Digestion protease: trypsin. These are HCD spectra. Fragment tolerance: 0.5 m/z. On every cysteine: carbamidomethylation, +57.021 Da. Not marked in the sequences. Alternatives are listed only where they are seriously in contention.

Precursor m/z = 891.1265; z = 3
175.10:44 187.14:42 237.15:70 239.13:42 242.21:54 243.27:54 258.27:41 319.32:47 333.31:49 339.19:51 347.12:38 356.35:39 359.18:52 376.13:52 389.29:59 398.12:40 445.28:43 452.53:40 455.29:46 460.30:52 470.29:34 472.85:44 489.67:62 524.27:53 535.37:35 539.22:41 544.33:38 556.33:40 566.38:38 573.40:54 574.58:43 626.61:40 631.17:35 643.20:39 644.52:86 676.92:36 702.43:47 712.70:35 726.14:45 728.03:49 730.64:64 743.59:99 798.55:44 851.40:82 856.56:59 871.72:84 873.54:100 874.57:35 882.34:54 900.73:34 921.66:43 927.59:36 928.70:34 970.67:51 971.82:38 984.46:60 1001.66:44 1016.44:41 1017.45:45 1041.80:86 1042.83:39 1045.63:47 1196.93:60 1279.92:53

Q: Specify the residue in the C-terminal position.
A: Arginine, symbol R.

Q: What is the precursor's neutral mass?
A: Mass (neutral) 2670.358 Da, computed as (m/z − 1.00728) × 3.

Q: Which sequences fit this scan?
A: QQVISDNAAGANDTGSTAVQVALLTAR
Match confidence: 0.99

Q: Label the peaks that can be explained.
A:
mz,ion
175.10,y1
347.12,y3
460.30,y4
573.40,y5
644.52,y6
743.59,y7
871.72,y8
970.67,y9
1041.80,y10
356.35,b3
556.33,b5
856.56,b8
927.59,b9
984.46,b10
643.20,b13^2
851.40,b18^2
971.82,y9 isotope
1042.83,y10 isotope

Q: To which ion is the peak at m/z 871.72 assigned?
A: The peak at m/z 871.72 belongs to y8, i.e. the last 8 residues (QVALLTAR), charge 1+.

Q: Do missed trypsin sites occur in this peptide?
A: No.

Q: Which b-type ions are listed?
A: b3, b5, b8, b9, b10, b13 and b18.